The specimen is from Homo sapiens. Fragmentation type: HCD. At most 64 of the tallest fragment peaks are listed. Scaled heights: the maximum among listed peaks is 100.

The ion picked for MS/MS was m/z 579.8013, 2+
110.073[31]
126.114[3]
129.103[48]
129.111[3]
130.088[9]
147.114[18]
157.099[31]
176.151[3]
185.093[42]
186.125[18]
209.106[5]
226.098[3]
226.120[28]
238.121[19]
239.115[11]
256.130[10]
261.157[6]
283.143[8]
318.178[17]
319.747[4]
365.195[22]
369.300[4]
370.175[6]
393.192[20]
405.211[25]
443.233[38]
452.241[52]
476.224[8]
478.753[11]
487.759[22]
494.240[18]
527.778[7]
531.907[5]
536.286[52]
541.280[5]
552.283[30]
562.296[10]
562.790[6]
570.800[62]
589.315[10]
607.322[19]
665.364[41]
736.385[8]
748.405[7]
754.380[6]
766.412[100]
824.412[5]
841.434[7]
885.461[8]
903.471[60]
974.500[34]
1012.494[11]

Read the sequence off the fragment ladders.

At charge 2+, a precursor m/z of 579.8013 gives a neutral mass of 1157.588 Da.

y ions, from the C-terminus, starting at water plus a proton (19.018):
y1 147.114: +128.096 = K
y2 261.157: +114.043 = N
y3 318.178: +57.021 = G
y4 405.211: +87.033 = S
y5 552.283: +147.072 = F
y6 665.364: +113.081 = L/I
y7 766.412: +101.048 = T
y8 903.471: +137.059 = H
y9 974.500: +71.029 = A
From: last y ion; to: whole peptide (MH+); difference: 184.10 = a mass that would fit P + S

b series, read from the N-terminus, starting from a proton (1.007):
b2 185.093: +184.086 = a mass that would fit P + S
b3 256.130: +71.037 = A
b4 393.192: +137.062 = H
b5 494.240: +101.048 = T
b6 607.322: +113.082 = L/I
b7 754.380: +147.058 = F
b? 1012.494: +258.114 = an unassigned stretch
The last b ion falls 128.09 short of MH+ minus water, which corresponds to K

From these steps alone: [gap 184.086]AHTLFSGNK. Any L could be I.

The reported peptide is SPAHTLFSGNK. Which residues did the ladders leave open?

Gap 184.086 -> SP (184.085)
Its calculated mass is 1157.583 Da, and the precursor gives 1157.588.

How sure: 99%
Assignments:
mz,ion
766.412,y7
570.800,precursor-H2O^2
903.471,y8
536.286,y10^2
452.241,y8^2
129.103,y1-H2O
185.093,b2
665.364,y6
443.233,y8-H2O^2
974.500,y9
110.073,imm H
157.099,a2
552.283,y5
405.211,y4
365.195,a4
487.759,y9^2
393.192,b4
607.322,b6
238.121,b3-H2O
494.240,b5
147.114,y1
318.178,y3
239.115,internal HT
478.753,y9-H2O^2
1012.494,b10
256.130,b3
589.315,b6-H2O
130.088,y1-NH3
736.385,b7-H2O
885.461,y8-H2O
476.224,b5-H2O
748.405,y7-H2O
527.778,y10-NH3^2
841.434,b8
754.380,b7
261.157,y2
209.106,internal AH